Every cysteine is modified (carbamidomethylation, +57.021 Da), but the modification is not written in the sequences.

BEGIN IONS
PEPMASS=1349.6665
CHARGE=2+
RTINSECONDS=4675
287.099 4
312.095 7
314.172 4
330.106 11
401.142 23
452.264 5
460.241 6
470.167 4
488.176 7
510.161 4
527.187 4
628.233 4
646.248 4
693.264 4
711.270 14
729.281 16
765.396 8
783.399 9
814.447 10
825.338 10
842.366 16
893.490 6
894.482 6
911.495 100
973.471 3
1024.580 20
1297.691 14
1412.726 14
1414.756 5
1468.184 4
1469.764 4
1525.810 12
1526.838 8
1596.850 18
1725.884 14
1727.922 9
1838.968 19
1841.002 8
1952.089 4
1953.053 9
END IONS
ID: [Carbamyl]-DGNASGTTLLEALDCILPPTRPTDK - near certain
PTMs: carbamylation on the N-terminus
Formula: C113H188N32O42S
Theoretical neutral mass: 2697.3280 Da
Intensity explained: 78%
Bond coverage: 15 of 24
Observed mass: 2697.318 Da
Fragment matches: 911.50 is y8, 401.14 is b4, 1024.58 is y9, 1838.97 is y16, 1596.85 is y14, 729.28 is b8-H2O, 842.37 is b9-H2O, 1725.88 is y15, 1412.73 is y12, 1297.69 is y11, 1525.81 is y13, 330.11 is b3, 814.45 is y7, 312.10 is b3-H2O, 488.18 is b5, 460.24 is y4, 893.49 is y8-H2O, 894.48 is y8-NH3, 452.26 is PPTR internal, 470.17 is b5-H2O, 527.19 is b6-H2O, 646.25 is b7, 1952.09 is y17, 314.17 is LEA internal, 628.23 is b7-H2O, 973.47 is b10

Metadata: The sample originates from Homo sapiens. Sample details: clinical group: histologically normal; time: adult; material: monocytes; extract: basic reversed-phase peptide fractionation; method: basic reversed-phase fractionation, LTQ Orbitrap Elite; fraction: 02. Peptides were produced with trypsin as the protease. Fragmented using HCD.